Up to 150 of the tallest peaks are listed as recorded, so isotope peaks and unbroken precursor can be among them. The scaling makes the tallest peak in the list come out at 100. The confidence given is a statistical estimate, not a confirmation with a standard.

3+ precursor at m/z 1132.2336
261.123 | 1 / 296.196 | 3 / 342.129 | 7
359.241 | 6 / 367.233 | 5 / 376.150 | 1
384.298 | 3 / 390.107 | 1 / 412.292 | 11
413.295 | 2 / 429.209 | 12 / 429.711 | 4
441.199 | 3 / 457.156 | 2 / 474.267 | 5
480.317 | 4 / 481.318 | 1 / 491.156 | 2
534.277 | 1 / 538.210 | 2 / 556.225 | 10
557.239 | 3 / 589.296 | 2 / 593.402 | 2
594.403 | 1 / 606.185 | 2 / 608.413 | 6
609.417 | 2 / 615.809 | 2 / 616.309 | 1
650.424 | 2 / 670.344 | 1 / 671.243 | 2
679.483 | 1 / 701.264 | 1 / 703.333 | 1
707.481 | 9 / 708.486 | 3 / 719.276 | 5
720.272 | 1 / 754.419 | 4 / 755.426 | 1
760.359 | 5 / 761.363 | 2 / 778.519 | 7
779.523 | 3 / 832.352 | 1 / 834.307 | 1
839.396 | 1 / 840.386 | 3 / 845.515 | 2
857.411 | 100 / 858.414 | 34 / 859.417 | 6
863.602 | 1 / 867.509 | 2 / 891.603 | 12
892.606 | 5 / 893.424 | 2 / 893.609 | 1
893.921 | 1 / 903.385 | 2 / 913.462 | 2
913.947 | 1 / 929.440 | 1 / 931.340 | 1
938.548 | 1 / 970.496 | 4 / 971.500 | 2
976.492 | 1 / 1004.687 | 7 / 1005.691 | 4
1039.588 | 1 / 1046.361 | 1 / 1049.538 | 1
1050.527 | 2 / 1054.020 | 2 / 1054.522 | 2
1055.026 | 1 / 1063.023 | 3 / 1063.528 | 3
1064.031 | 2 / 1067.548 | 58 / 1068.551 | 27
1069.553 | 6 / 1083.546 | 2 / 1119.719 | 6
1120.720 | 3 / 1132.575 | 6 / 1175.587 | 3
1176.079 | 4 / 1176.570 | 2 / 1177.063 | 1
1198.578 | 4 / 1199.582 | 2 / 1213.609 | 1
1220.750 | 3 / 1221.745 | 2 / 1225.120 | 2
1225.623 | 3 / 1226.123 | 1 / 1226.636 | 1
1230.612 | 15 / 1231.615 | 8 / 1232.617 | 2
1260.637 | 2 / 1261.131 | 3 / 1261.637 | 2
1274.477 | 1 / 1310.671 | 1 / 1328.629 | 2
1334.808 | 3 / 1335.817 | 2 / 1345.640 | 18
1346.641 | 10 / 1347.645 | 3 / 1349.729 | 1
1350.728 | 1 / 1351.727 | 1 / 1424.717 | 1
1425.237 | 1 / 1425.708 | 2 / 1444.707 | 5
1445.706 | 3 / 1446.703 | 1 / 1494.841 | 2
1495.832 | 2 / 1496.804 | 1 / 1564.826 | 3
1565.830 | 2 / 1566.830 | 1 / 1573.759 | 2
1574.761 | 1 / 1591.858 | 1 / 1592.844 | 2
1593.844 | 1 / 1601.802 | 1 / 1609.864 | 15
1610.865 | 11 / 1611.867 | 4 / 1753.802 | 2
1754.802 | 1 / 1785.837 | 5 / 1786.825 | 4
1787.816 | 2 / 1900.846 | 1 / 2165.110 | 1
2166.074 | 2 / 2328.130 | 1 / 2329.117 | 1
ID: KLGIPVVAILDTNC(+57.02)DPDEVDYPIPGNDDAIR, near certain
PTMs: carbamidomethylation on C14
Elemental formula: C148H236N38O51S
Calculated monoisotopic mass: 3393.6762 Da
Error: +0.8 ppm
Intensity explained: 81%
Backbone bonds with an ion: 22 of 30
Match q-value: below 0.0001
Taxon: Frankia alni
Observed mass: 3393.679 Da
Residues whose order the peaks leave open: K1-I4, P5-V6, T12-N13, P16-D17, A29-R31
Identified fragments: y_3 (359.241), y_4 (474.267), y_5 (589.296), y_6 (703.333), y_7 (760.359), y_8 (857.411), y_8(2+) (429.209), y_9 (970.496), y_10 (1067.548), y_10(2+) (534.277), y_11 (1230.612), y_11(2+) (615.809), y_12 (1345.640), y_13 (1444.707), y_14 (1573.759), y_16 (1785.837), y_16(2+) (893.424), y_17 (1900.846), b_4 (412.292), b_6 (608.413), b_7 (707.481), b_8 (778.519), b_9 (891.603), b_10 (1004.687), b_11 (1119.719), b_13 (1334.808), b_14 (1494.841), b_15 (1609.864), b_21 (2328.130), y_8-H2O (839.396), y_8-NH3 (840.386), y_10-H2O (1049.538), y_10-NH3 (1050.527), b_6-NH3(2+) (296.196), b_15-H2O (1591.858), b_15-NH3 (1592.844), b_23-H2O(2+) (1260.637), a_4 (384.298), a_7 (679.483), a_9 (863.602), YP internal (261.123), PDE internal (342.129), GIPV internal (367.233), DYP internal (376.150), NC(+57.02)D internal (390.107), PDEV internal (441.199), DPDE internal (457.156), PVVAI internal (480.317), DTNC(+57.02) internal (491.156), PDEVD internal (556.225), PVVAIL internal (593.402), b_4 M+1 (413.295), y_8(2+) M+1 (429.711), PVVAI internal M+1 (481.318), PVVAIL internal M+1 (594.403), b_6 M+1 (609.417), y_11(2+) M+1 (616.309), b_7 M+1 (708.486), y_7 M+1 (761.363), b_8 M+1 (779.523), y_8 M+1 (858.414), y_8 M+2 (859.417), b_9 M+1 (892.606), b_9 M+2 (893.609), y_16(2+) M+1 (893.921), y_9 M+1 (971.500), b_10 M+1 (1005.691), y_10 M+1 (1068.551), y_10 M+2 (1069.553), b_11 M+1 (1120.720), y_11 M+1 (1231.615), y_11 M+2 (1232.617), b_23-H2O(2+) M+1 (1261.131), b_23-H2O(2+) M+2 (1261.637), b_13 M+1 (1335.817), y_12 M+1 (1346.641), y_12 M+2 (1347.645), y_13 M+1 (1445.706), y_13 M+2 (1446.703), b_14 M+1 (1495.832), y_14 M+1 (1574.761), b_15-NH3 M+1 (1593.844), b_15 M+1 (1610.865), b_15 M+2 (1611.867), b_21 M+1 (2329.117)

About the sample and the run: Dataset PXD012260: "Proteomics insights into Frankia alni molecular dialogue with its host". Species sampled: Frankia alni ACN14a. Sample details: strain: ACN14a. Digestion protease: trypsin. Source instrument: Q Exactive.